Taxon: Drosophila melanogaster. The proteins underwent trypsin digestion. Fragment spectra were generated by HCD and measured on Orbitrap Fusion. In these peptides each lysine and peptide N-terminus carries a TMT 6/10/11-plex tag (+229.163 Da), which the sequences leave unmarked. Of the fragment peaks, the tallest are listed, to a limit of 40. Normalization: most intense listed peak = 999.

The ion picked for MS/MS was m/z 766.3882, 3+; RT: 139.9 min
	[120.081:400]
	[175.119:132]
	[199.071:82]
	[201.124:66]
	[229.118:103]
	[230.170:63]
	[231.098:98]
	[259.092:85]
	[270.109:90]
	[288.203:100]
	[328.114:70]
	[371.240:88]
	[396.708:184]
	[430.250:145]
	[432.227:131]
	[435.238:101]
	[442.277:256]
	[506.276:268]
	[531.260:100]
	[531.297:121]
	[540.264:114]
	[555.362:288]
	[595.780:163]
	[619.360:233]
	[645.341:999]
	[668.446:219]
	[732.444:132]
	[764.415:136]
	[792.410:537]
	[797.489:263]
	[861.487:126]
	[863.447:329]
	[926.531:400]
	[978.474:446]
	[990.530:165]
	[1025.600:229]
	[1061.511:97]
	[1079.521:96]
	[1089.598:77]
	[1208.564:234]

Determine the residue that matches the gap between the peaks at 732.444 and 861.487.
Measured gap 129.043 versus residue mass 129.043: a match to glutamate (E).

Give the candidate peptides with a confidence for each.
AETNFADTEVEELIAM(+15.99)LR (0.99)

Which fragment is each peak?
175.119 -> y1, 288.203 -> y2, 435.238 -> y3, 506.276 -> y4, 619.360 -> y5, 732.444 -> y6, 861.487 -> y7, 990.530 -> y8, 1089.598 -> y9, 430.250 -> b2, 531.297 -> b3, 645.341 -> b4, 792.410 -> b5, 863.447 -> b6, 978.474 -> b7, 1079.521 -> b8, 1208.564 -> b9, 371.240 -> y3-CH4SO, 442.277 -> y4-CH4SO, 555.362 -> y5-CH4SO, 668.446 -> y6-CH4SO, 797.489 -> y7-CH4SO, 926.531 -> y8-CH4SO, 1025.600 -> y9-CH4SO, 1061.511 -> b8-H2O, 764.415 -> a5, 201.124 -> int(EV-CO), 229.118 -> int(EV), 231.098 -> int(ET), 259.092 -> int(EE), 120.081 -> Imm-F, 230.170 -> whole tag

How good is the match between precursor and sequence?
Expected m/z 766.3893; deviation -1.4 ppm.

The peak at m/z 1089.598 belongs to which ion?
The peak at m/z 1089.598 belongs to y9, i.e. the last 9 residues (VEELIAMLR), charge 1+.

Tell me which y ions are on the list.
y1, y2, y3, y4, y5, y6, y7, y8 and y9.